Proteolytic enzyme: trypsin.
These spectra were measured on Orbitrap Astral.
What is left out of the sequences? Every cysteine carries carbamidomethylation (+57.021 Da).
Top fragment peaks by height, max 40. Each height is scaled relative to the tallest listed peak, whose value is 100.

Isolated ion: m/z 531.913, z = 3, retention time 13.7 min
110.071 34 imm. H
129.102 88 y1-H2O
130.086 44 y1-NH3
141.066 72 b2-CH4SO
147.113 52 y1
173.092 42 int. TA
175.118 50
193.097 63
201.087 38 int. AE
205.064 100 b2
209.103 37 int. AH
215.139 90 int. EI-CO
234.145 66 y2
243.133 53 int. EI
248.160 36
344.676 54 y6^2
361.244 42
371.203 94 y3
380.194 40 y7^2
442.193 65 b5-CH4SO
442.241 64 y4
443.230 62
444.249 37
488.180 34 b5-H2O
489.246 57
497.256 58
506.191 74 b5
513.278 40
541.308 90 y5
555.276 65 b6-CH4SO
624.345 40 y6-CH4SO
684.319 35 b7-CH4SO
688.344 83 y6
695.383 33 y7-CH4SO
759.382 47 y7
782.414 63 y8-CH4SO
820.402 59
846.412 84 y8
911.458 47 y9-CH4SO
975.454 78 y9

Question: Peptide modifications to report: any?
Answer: Reportable modification: yes; oxidation on M1 and oxidation on M10.

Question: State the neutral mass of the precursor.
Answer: 1592.717 Da = 3 × (m/z − 1.00728).

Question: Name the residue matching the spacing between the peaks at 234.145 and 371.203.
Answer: A gap of 137.058 fits histidine (H), residue mass 137.059.

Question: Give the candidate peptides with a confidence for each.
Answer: {"M[Oxidation]GTAEIESAM[Oxidation]VAHSK": 0.99}

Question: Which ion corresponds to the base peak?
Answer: m/z 205.064 = b2; the first 2 residues (MG), charge 1+.

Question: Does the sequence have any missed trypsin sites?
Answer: Count: 0.

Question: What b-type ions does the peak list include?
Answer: b2 and b5.

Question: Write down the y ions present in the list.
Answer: y1, y2, y3, y4, y5, y6, y7, y8 and y9.